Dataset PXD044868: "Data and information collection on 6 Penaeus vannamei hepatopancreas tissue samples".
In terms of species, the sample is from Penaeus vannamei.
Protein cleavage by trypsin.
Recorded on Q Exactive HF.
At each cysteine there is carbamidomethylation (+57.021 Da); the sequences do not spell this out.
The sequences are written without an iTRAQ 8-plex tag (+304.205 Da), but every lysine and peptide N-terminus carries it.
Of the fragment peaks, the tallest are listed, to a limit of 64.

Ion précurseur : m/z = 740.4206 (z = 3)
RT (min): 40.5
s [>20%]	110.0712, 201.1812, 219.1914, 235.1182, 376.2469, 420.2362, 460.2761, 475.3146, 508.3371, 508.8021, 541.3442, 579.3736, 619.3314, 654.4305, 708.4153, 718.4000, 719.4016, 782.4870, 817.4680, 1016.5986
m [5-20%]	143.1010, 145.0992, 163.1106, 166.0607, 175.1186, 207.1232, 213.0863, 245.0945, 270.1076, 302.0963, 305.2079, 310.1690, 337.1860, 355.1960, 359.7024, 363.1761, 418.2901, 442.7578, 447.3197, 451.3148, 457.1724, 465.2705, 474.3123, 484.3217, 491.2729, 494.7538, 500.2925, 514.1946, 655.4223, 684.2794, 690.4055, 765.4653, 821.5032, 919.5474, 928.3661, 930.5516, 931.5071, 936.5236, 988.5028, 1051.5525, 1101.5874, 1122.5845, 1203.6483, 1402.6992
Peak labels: 175.1186 [y1], 484.3217 [y4], 541.3442 [y5], 654.4305 [y6], 782.4870 [y7], 919.5474 [y8], 460.2761 [y8^2], 1016.5986 [y9], 508.8021 [y9^2], 420.2362 [b1], 491.2729 [b2], 619.3314 [b3], 718.4000 [b4], 817.4680 [b5], 930.5516 [b6], 1203.6483 [b9], 765.4653 [y7-17], 500.2925 [y9-17^2], 690.4055 [a4], 270.1076 [int GDP], 363.1761 [int PHQ], 110.0712 [imm H]
Candidates:
* DAQVVLTGDPHQLGPVIR: 0.99
Mods: only the fixed ones
Molecular formula: C91[13C]7H163N28[15N]O29
Calculated mass: 2218.2377 Da
Matched intensity: 38%
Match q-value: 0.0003
Neutral mass: 2218.240 Da
Stretches of unproven order: T7-D9, P15-I17